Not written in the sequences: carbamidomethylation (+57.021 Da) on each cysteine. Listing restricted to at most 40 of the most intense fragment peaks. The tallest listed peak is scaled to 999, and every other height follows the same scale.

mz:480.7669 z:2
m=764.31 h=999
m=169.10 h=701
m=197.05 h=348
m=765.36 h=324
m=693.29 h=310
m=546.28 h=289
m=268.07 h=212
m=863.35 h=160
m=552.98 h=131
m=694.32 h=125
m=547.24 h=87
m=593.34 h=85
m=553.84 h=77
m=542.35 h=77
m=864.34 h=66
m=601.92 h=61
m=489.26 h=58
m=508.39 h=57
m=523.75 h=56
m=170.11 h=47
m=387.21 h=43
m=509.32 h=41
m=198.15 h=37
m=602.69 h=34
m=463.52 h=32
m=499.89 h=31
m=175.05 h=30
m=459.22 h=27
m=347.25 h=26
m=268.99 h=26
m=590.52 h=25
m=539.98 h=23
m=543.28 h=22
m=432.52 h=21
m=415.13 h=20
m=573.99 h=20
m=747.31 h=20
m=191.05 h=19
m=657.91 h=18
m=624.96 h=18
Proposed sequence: PVAFGGSLGR
Conf.: 0.99
PTMs: none
Formula: C43H69N13O12
Mass error: +0.4 ppm
Explained intensity: 79%
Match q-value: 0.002
Species: Filifactor alocis
Residues whose order the peaks leave open: G6-G9
Peaks accounted for: 175.05 (y(1)), 489.26 (y(5)), 546.28 (y(6)), 693.29 (y(7)), 347.25 (y(7)(2+)), 764.31 (y(8)), 863.35 (y(9)), 197.05 (b(2)), 268.07 (b(3)), 747.31 (y(8)-NH3), 169.10 (a(2)), 387.21 (a(4)), 547.24 (y(6) M+1), 694.32 (y(7) M+1), 765.36 (y(8) M+1), 864.34 (y(9) M+1)

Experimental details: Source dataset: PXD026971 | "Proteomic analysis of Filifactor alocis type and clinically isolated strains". This sample is of Filifactor alocis origin. The digesting enzyme was trypsin. Acquisition: HCD on Orbitrap Fusion. Expect fragment mass errors of up to 0.5 m/z.